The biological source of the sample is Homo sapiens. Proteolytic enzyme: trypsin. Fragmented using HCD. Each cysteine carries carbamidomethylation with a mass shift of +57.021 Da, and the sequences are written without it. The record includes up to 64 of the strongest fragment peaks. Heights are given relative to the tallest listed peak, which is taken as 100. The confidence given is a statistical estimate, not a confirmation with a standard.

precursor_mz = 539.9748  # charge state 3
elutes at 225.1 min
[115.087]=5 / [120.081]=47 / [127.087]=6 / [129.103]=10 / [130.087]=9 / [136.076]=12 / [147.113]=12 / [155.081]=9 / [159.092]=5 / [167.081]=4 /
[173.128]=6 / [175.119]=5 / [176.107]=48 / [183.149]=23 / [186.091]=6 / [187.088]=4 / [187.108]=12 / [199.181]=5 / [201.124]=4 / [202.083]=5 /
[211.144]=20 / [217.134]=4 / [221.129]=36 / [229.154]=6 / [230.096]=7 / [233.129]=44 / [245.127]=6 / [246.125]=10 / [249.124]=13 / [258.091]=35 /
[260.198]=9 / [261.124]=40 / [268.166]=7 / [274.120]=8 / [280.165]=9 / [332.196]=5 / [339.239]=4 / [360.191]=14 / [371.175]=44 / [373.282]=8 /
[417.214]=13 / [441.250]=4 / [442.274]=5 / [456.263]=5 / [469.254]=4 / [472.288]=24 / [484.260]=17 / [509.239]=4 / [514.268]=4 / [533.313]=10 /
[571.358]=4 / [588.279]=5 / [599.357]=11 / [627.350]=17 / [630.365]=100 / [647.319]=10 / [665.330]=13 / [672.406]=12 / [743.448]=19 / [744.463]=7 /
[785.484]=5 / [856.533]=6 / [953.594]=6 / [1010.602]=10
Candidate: FTPYVGPIIPCILK (confidence 0.99)
Calculated mass: 1616.9000 Da; Precursor mass error: +1.6 ppm; Explained intensity: 51%; Backbone bonds with an ion: 11 of 13; Taxon: Homo sapiens; Neutral mass: 1616.903 Da; Order not shown by the fragments: F1-T2, P3-Y4
Fragment matches:
120.081  F immonium
129.103  y1-H2O
130.087  y1-NH3
136.076  Y immonium
147.113  y1
221.129  a2
249.124  b2
260.198  y2
268.166  internal-GPI
360.191  internal-PYV
371.175  internal-IPC
373.282  y3
417.214  internal-PYVG
484.260  internal-IIPC
509.239  b4
514.268  internal-PYVGP
533.313  y4
627.350  internal-PYVGPI
630.365  y5
647.319  b6-H2O
665.330  b6
743.448  y6
856.533  y7
953.594  y8
1010.602  y9